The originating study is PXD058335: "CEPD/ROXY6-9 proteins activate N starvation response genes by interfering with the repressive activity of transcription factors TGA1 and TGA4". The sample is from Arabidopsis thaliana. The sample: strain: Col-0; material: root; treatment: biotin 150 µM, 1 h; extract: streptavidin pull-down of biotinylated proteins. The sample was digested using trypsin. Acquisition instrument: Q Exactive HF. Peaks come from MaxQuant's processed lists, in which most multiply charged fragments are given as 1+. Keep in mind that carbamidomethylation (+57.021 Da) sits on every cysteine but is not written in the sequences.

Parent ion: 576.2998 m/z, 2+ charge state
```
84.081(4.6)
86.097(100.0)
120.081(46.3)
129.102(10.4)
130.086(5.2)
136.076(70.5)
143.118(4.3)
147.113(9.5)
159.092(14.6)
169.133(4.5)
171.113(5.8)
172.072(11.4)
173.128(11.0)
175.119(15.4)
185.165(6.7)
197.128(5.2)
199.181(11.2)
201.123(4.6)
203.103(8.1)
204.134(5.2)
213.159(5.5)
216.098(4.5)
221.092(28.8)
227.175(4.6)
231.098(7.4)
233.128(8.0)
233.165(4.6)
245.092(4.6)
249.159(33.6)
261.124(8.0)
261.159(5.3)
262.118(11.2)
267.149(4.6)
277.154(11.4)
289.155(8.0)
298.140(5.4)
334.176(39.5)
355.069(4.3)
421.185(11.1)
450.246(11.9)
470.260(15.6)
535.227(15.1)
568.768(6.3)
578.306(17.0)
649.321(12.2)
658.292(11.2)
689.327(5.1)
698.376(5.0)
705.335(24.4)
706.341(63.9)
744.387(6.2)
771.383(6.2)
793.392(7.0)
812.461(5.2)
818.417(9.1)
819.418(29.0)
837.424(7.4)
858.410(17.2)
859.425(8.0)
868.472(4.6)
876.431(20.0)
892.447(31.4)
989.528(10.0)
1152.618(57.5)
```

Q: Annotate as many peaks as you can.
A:
84.081  imm(K-NH3)
86.097  imm(L/I)
129.102  y1-H2O
130.086  y1-NH3
136.076  imm(Y)
147.113  y1
204.134  y2
221.092  b2
334.176  b3
421.185  y4
535.227  y5
705.335  y7
818.417  y8

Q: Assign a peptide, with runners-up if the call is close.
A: YGLLGLNGCGK (prob. 99%)

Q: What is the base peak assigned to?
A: m/z: 86.097 | Ion: imm(L/I) | Description: the immonium ion of leucine or isoleucine

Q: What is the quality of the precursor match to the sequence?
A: Calculation gives m/z 576.2975, hence an error of +4.0 ppm.

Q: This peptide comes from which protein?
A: ABC transporter F family member 1 (ABCF1, Q9FJH6), residues 97 to 107.

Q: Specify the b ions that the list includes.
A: b2 and b3.